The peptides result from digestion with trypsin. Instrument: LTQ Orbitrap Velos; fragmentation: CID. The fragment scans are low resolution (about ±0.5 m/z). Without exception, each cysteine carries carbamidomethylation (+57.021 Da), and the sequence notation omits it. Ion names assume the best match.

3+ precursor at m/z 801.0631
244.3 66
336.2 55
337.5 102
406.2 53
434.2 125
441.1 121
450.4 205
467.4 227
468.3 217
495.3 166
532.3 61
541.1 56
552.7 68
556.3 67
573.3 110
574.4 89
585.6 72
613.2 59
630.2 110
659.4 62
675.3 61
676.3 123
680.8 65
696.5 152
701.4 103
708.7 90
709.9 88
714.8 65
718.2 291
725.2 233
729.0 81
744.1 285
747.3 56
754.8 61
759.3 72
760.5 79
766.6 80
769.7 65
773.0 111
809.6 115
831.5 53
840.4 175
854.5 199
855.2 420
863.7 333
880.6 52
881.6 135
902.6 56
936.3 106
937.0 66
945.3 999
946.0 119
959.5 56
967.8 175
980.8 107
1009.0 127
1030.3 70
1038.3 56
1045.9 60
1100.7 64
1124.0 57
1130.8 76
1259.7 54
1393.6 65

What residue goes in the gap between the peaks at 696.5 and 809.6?
The gap amounts to 113.1; the matching residue is leucine or isoleucine (L/I) at residue mass 113.1.

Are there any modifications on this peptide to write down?
No, none to report.

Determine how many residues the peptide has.
Residues: 21.

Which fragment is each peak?
244.3 -> y2 +PK, 468.3 -> y4 +HS, 696.5 -> y6 +ID, 809.6 -> y7 +L, 880.6 -> y8 +A, 718.2 -> y13++, 863.7 -> y15++ +QY, 945.3 -> y16++ +Y, 1038.3 -> y17++ +W, 725.2 -> y18+++ +P, 744.1 -> y19+++ +G, 676.3 -> b6, 1393.6 -> b12, 967.8 -> b17++, 450.4 -> y4-H2O, 854.5 -> y15-H2O++, 936.3 -> y16-H2O++, 495.3 -> b5-H2O

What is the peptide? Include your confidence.
GDGPWYQYPTIDKALIDHSPK
How sure: very strong
Other contenders: none found

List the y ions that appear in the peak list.
y2, y4, y6, y7, y8, y13, y15, y16, y17, y18 and y19.

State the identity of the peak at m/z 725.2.
The signal at m/z 725.2 corresponds to y18+++, namely the last 18 residues (PWYQYPTIDKALIDHSPK), charge 3+.

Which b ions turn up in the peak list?
b6, b12 and b17.